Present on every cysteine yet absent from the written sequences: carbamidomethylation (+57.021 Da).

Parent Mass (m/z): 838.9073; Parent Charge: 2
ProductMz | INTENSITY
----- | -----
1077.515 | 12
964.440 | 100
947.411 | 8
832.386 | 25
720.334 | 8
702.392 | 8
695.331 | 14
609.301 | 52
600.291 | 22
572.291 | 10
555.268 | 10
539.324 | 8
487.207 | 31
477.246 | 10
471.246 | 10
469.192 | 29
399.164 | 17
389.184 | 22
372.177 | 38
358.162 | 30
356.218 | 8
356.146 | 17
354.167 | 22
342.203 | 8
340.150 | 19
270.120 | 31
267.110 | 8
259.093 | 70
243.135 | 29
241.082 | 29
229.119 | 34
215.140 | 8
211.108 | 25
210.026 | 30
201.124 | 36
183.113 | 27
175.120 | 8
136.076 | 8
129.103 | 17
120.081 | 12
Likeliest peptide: EVEELLPEEPIEHN, 99%
Modified residues: none | Monoisotopic mass: 1675.7941 Da | Explained intensity: 80% | Backbone bonds with an ion: 8 of 13 | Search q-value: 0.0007 | Measured neutral mass: 1675.800 Da
What each peak is: a2 201.124 | b2-H2O 211.108 | internal-EL-CO 215.140 | b2 229.119 | internal-EE-H2O 241.082 | internal-EL 243.135 | internal-EE 259.093 | internal-EH 267.110 | y2 270.120 | b3-H2O 340.150 | internal-EEL-H2O 354.167 | internal-PEE 356.146 | internal-ELL 356.218 | b3 358.162 | internal-EEL 372.177 | y3 399.164 | b4-H2O 469.192 | internal-VEEL 471.246 | internal-PIEH 477.246 | b4 487.207 | a5 572.291 | b5 600.291 | y5 609.301 | internal-PEEPIE 695.331 | y6-H2O 720.334 | y8-NH3 947.411 | y8 964.440 | y9 1077.515

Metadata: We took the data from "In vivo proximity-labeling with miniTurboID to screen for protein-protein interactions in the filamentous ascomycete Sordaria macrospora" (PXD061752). Organism: Sordaria macrospora. Sample details: material: mycelium, biotin affinity-enriched proteins; medium: Biomalt maize medium. Proteolysis: trypsin. The mass spectrometer used for acquisition was Q Exactive HF. Where isotope peaks gave a fragment's charge, it was converted to its singly charged m/z.